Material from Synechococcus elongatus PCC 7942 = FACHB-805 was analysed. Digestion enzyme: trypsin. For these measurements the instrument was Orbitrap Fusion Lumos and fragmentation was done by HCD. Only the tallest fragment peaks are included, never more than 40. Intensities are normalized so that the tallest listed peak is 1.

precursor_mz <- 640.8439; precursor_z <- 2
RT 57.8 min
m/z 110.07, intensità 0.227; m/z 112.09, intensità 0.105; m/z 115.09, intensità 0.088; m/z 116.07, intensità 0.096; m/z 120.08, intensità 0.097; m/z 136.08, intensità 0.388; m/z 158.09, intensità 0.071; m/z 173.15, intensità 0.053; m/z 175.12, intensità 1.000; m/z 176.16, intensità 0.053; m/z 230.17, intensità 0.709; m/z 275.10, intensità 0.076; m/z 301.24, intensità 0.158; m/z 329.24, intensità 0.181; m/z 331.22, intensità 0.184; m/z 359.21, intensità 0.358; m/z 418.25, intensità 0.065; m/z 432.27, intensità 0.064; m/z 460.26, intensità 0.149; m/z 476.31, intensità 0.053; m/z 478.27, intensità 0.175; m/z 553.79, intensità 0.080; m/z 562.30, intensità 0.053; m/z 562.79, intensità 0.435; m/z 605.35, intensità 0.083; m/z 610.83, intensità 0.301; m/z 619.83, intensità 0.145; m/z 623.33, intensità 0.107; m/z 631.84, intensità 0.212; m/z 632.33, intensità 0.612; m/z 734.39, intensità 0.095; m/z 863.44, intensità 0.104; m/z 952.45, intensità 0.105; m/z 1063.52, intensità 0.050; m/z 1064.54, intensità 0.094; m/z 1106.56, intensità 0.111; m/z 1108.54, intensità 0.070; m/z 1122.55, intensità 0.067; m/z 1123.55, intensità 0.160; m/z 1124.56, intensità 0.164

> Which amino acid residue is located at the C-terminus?
It is arginine (R).

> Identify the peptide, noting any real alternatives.
(tmt)-VFEEESRR 99%

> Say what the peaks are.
{"immonium R-NH3": 112.09, "immonium F": 120.08, "y1-NH3+": 158.09, "y1+": 175.12, "tag ion": 230.17, "a1+": 301.24, "b1+": 329.24, "y2+": 331.22, "y3+": 418.25, "b2+": 476.31, "b7++": 553.79, "b3+": 605.35, "precursor-H2O++": 631.84, "precursor-NH3++": 632.33, "b4+": 734.39, "b5+": 863.44, "y7+": 952.45, "b7+": 1106.56}

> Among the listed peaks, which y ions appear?
y1, y2, y3 and y7.

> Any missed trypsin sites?
Number missed: 1, directly after R7.

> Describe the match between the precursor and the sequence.
With a calculated m/z of 640.8435, the error comes to +0.7 ppm.

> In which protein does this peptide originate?
GMP synthase [glutamine-hydrolyzing] (guaA, Q5N2F8, Synechococcus sp.), residues 321 to 328; number of other genes with the same peptide: 1.